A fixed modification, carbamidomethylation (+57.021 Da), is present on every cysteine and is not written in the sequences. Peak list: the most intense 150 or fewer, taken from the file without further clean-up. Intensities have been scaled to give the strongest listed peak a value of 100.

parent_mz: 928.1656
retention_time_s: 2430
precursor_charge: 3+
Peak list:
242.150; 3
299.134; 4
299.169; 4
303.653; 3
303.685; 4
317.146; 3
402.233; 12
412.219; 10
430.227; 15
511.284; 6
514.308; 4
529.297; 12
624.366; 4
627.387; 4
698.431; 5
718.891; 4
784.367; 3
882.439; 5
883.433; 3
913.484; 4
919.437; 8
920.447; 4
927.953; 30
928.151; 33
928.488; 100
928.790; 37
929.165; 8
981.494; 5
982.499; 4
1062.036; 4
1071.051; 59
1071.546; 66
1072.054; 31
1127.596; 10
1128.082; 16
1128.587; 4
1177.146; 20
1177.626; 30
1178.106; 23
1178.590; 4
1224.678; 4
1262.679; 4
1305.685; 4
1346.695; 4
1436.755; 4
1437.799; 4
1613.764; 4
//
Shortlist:
1. TASGIVIPDAAAEKPDQGEVLAIGPGKR, carrying a sodium ion in place of a proton (+21.982 Da) at an undetermined site - uncertain
Measured neutral mass: 2781.475 Da
Peak identities: 242.150: AIG internal, 299.134: b4-H2O, 317.146: b4, 402.233: a5, 412.219: b5-H2O, 430.227: b5, 511.284: b6-H2O, 514.308: y5, 529.297: b6, 624.366: b7-H2O, 627.387: y6, 698.431: y7, 718.891: y14 2+, 1062.036: y21-H2O 2+, 1071.051: y21 2+, 1071.546: y21 2+ M+1, 1072.054: y21 2+ M+2, 1127.596: y22 2+, 1177.146: y23 2+, 1224.678: y24-H2O 2+, 1305.685: y26 2+, 1346.695: b14

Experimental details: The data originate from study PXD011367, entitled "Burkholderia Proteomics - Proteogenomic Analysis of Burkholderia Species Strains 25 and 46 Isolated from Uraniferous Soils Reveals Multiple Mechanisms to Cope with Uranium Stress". Origin (species): Burkholderia sp. H5.7(2011). Sample conditions: strain: SRS-46; genome: SAMN08567954; material: cells; treatment: uranyl nitrate; dose: 1000 µM uranium; time: 1 day; medium: 4 M medium with 0.04% yeast extract. The enzyme used for digestion was trypsin. Acquired on Q Exactive.